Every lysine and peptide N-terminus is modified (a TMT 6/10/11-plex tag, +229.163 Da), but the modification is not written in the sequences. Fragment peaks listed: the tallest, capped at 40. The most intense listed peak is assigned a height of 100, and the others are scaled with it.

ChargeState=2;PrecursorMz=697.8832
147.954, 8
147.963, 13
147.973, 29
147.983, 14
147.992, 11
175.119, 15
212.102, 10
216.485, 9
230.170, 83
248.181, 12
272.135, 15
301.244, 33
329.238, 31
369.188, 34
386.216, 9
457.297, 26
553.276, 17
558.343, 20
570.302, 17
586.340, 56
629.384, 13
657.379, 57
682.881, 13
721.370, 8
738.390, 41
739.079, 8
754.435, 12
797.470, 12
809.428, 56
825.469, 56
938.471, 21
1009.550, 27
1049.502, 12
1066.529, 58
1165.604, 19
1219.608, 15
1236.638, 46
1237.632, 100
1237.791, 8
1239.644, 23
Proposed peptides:
#1 VQEAPAPSPNR (confidence 99%)
Chemical formula: C57[13C]4H100N17[15N]O19 | Calculated monoisotopic mass: 1393.7517 Da | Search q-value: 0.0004 | Taxon: Canis lupus | Neutral mass: 1393.752 Da | Stretches of unproven order: P7-S8, P9-N10
Ions assigned:
147.954, 8 [none]
147.963, 13 [none]
147.973, 29 [none]
147.983, 14 [none]
147.992, 11 [none]
175.119, 15 [y(1)]
212.102, 10 [internal PN]
216.485, 9 [none]
230.170, 83 [whole tag]
248.181, 12 [none]
272.135, 15 [y(2)-NH3]
301.244, 33 [a(1)]
329.238, 31 [b(1)]
369.188, 34 [y(3)-NH3]
386.216, 9 [y(3)]
457.297, 26 [b(2)]
553.276, 17 [y(5)-NH3]
558.343, 20 [a(3)]
570.302, 17 [y(5)]
586.340, 56 [b(3)]
629.384, 13 [a(4)]
657.379, 57 [b(4)]
682.881, 13 [none]
721.370, 8 [y(7)-NH3]
738.390, 41 [y(7)]
739.079, 8 [none]
754.435, 12 [b(5)]
797.470, 12 [a(6)]
809.428, 56 [y(8)]
825.469, 56 [b(6)]
938.471, 21 [y(9)]
1009.550, 27 [b(8)]
1049.502, 12 [y(10)-NH3]
1066.529, 58 [y(10)]
1165.604, 19 [none]
1219.608, 15 [none]
1236.638, 46 [none]
1237.632, 100 [none]
1237.791, 8 [none]
1239.644, 23 [none]

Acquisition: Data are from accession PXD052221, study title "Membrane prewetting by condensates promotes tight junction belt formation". Material from Canis lupus familiaris was analysed. Proteolysis was carried out with trypsin. These spectra were measured on Orbitrap Fusion Lumos.